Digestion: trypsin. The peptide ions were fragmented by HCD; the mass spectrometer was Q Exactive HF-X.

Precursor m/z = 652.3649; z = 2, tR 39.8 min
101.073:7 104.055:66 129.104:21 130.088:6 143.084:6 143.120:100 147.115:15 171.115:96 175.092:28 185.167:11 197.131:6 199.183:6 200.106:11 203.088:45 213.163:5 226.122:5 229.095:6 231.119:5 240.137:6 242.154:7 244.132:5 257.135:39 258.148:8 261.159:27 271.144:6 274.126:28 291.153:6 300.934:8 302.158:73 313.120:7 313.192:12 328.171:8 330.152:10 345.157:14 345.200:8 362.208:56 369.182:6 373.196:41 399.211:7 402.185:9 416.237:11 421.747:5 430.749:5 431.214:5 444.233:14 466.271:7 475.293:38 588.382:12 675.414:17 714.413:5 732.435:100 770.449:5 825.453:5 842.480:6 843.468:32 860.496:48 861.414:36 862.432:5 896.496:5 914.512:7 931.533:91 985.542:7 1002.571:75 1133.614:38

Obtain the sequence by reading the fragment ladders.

The 2+ precursor ion, m/z 652.3649, has neutral mass 1302.715 Da.

Beginning at water plus a proton (19.018), read the y ions from the C-terminus:
y1 147.115: +128.097 = K
y2 261.159: +114.044 = N
y3 362.208: +101.049 = T
y4 475.293: +113.085 = L/I
y5 588.382: +113.089 = L/I
y6 675.414: +87.032 = S
y7 732.435: +57.021 = G
y8 860.496: +128.061 = Q
y9 931.533: +71.037 = A
y10 1002.571: +71.038 = A
y11 1133.614: +131.043 = M
From the last y ion to the whole peptide (MH+): 170.11 = perhaps A + V, or G + L/I (order unknown)

The b-ion series, read from the N-terminus, with a start of 1.007 (one proton):
b2 171.115: +170.108 = perhaps A + V, or G + L/I (order unknown)
b3 302.158: +131.043 = M
b4 373.196: +71.038 = A
b5 444.233: +71.037 = A

What the steps support is <170.108>MAAQGSLLTNK; they leave the rest open. L stands for leucine or isoleucine, which have the same mass.

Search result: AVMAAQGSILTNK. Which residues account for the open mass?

170.108 = AV (calculated 170.106)
Calculated mass 1302.697 Da; observed 1302.715 Da.

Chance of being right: 99%
Fragment ions:
143.120: a2
732.435: y7
171.115: b2
931.533: y9
1002.571: y10
302.158: b3
104.055: imm M
362.208: y3
860.496: y8
203.088: internal MA
373.196: b4
1133.614: y11
475.293: y4
843.468: y8-17
175.092: internal MA-28
274.126: internal MAA
261.159: y2
129.104: y1-18
675.414: y6
147.115: y1
444.233: b5
588.382: y5
200.106: internal AQ
416.237: a5
402.185: internal MAAQ
258.148: internal GSI
345.200: a4
466.271: y9^2
101.073: imm Q
985.542: y10-17
914.512: y9-17
240.137: internal GSI-18
842.480: y8-18
271.144: internal AAQ
143.084: internal AA
130.088: y1-17
421.747: y8-18^2
244.132: y2-17
430.749: y8^2
231.119: internal VM